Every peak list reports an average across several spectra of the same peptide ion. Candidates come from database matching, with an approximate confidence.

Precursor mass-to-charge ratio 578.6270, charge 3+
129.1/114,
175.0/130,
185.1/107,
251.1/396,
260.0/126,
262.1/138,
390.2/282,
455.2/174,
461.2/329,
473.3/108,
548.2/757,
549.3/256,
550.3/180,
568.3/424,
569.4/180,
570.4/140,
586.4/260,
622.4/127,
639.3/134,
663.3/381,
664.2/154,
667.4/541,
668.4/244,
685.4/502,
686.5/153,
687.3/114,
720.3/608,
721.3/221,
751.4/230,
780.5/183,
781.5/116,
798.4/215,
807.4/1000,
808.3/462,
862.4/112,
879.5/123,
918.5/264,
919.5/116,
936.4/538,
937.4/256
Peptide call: ETNKLVIESGDSAQSR (almost certain)
Modifications: none
Chemical formula: C70H120N22O29
Share of listed intensity explained: 77%
Protein match: UPF0482 protein YnfB (ynfB, P76170)
Organism: Escherichia coli
Stretches of unproven order: E1-K4
Marked peaks:
129.1/114 ?,
175.0/130 y1,
185.1/107 ?,
251.1/396 ?,
260.0/126 ?,
262.1/138 y2,
390.2/282 y3,
455.2/174 b4-H2O or b8-H2O++,
461.2/329 y4,
473.3/108 b4,
548.2/757 y5,
549.3/256 y5 isotope,
550.3/180 ?,
568.3/424 b5-H2O,
569.4/180 b5-H2O isotope,
570.4/140 ?,
586.4/260 b5,
622.4/127 y12-H2O++,
639.3/134 ?,
663.3/381 y6,
664.2/154 y6 isotope,
667.4/541 b6-H2O,
668.4/244 ?,
685.4/502 b6,
686.5/153 b6 isotope,
687.3/114 ?,
720.3/608 y7,
721.3/221 y7 isotope,
751.4/230 ?,
780.5/183 b15++ or b7-H2O,
781.5/116 ?,
798.4/215 b7,
807.4/1000 y8,
808.3/462 y8 isotope,
862.4/112 ?,
879.5/123 ?,
918.5/264 ?,
919.5/116 ?,
936.4/538 y9,
937.4/256 y9 isotope

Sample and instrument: The sample originates from Escherichia coli. Ion dissociation was performed by HCD. Fragments were measured at unit resolution, so match them within 0.5 m/z.